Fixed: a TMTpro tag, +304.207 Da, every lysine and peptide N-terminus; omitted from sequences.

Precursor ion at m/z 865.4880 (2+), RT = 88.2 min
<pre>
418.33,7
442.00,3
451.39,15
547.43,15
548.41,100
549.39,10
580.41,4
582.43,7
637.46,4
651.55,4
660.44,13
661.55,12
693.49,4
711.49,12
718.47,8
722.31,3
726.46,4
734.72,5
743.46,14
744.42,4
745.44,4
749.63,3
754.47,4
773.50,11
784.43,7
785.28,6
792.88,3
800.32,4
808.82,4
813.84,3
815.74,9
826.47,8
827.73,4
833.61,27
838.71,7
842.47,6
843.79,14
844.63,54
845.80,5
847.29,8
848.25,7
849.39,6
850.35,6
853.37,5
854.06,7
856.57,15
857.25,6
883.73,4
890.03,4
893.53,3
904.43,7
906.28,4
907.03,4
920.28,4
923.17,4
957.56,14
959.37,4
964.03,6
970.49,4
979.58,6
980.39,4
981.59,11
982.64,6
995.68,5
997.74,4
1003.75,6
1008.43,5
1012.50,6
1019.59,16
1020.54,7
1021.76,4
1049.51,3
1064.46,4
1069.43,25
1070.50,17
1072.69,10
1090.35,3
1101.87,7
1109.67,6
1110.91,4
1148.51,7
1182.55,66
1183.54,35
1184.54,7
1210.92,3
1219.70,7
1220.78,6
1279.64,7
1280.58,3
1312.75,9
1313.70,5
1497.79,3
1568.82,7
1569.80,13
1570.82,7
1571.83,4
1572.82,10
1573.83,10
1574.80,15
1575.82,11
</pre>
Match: LELIMDEMK
Estimated confidence: 0.99
Close rivals: none
Modifications: only the fixed ones
Precursor error: -2.1 ppm
Bonds covered: 8 of 8
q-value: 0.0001
Protein: Pumilio homolog 3 (PUM3, Q15397)
Taxon: Homo sapiens
Neutral mass: 1728.961 Da
Assignments: 451.39 y1, 582.43 y2, 711.49 y3, 826.47 y4, 957.56 y5, 1312.75 y8, 418.33 b1, 547.43 b2, 660.44 b3, 773.50 b4, 904.43 b5, 1019.59 b6, 1148.51 b7, 1279.64 b8, 693.49 y3-18, 856.57 precursor-18^2+, 1020.54 b6 isotope, 1280.58 b8 isotope, 1313.70 y8 isotope

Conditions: Sample: Homo sapiens. Sample conditions: strain: HEK293T; material: cultured cells; extract: AHA-labelled newly synthesized proteins, streptavidin enrichment. Digestion of the proteins employed trypsin. Note that the data were acquired on Orbitrap Fusion Lumos with CID fragmentation. The fragment scans are low resolution (about ±0.5 m/z).